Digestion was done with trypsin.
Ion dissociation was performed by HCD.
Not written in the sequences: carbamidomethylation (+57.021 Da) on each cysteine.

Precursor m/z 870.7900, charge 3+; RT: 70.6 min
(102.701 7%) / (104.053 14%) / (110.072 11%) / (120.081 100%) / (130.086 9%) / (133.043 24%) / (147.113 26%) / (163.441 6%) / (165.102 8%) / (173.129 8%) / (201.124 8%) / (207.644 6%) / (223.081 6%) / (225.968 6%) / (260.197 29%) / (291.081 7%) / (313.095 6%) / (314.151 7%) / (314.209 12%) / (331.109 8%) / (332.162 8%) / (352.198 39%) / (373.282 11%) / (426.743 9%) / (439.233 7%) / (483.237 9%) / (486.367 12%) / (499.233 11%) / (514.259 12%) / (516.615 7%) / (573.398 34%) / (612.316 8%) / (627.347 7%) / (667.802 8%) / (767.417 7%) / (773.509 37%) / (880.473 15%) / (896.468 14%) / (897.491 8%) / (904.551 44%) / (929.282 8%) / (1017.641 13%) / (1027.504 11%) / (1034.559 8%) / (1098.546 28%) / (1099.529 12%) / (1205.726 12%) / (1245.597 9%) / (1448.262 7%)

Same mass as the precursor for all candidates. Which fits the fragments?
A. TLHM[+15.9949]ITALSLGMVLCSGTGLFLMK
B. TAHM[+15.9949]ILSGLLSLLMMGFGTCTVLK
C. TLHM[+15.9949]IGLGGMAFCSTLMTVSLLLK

TLHM[+15.9949]IGLGGMAFCSTLMTVSLLLK, labeled C. Looking at matched b and y ions, we get 5 for A, 3 for B and 16 for C.

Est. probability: 90%
Other candidates: TLHMIGLGGM[+15.9949]AFCSTLMTVSLLLK [10%]
Fragment annotation, assuming the first: imm M 104.053; imm H 110.072; imm F 120.081; y1-NH3 130.086; imm C(cam) 133.043; y1 147.113; int(TV-CO) 173.129; int(TV) 201.124; y2 260.197; int(SLL) 314.209; int(MTV) 332.162; b3 352.198; y3 373.282; y4 486.367; b4 499.233; b10^2 514.259; y5 573.398; b5 612.316; y7 773.509; b9 896.468; y8 904.551; y9 1017.641; b10 1027.504; b11 1098.546; y11 1205.726